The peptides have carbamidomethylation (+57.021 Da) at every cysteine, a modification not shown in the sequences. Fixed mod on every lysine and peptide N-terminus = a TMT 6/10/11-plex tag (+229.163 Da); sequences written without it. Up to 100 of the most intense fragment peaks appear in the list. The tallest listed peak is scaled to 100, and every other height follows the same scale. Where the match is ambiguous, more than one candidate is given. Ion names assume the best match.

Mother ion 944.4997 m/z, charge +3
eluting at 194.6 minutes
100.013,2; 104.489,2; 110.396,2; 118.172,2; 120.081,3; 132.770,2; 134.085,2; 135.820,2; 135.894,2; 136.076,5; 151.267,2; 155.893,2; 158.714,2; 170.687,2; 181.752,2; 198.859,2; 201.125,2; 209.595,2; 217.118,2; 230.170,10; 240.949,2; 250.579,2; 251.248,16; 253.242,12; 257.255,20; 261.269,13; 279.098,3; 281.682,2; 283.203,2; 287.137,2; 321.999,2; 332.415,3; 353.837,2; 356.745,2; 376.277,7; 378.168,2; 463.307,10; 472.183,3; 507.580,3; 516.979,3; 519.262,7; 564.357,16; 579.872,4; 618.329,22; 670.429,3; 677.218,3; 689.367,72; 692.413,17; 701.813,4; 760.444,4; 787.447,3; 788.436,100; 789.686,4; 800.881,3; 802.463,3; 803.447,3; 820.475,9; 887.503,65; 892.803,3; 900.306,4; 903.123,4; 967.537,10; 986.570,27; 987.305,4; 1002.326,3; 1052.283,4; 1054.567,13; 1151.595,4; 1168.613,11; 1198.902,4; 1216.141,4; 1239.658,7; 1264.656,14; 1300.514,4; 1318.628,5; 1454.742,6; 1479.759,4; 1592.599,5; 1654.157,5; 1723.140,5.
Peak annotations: 120.081 = Imm-F, 136.076 = Imm-Y, 230.170 = cleaved tag, 279.098 = YD internal, 287.137 = TNA internal, 376.277 = y1, 378.168 = VYD internal, 463.307 = y2, 519.262 = b3, 564.357 = y3, 618.329 = b4, 689.367 = b5, 692.413 = y4, 760.444 = a6, 788.436 = b6, 802.463 = y5-18, 803.447 = y5-17, 820.475 = y5, 887.503 = b7, 967.537 = y6, 986.570 = b8, 1054.567 = y7, 1151.595 = y8-17, 1168.613 = y8, 1239.658 = y9, 1264.656 = b10, 1454.742 = y11
Best hit: DSSVAVVVYDITNANSFQQTSK (99%)
Calculated monoisotopic mass: 2830.4754 Da | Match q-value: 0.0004 | Protein: Ras-related protein Rab-6A (MGAL_10B019254, A0A8B6CTB8) | Residues: 602-623 | Organism: Mytilus galloprovincialis

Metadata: The sample comes from Mytilus galloprovincialis. The sample: run type: fraction series; material: gills; mixed conditions: control, solvent control (acetone) and TDCPP 10 µg/L at 7 and 28 days; extract: high pH reversed-phase peptide fraction; fraction: fraction 5. The protein sample was treated with trypsin for digestion. The measurements were made on LTQ Orbitrap Elite.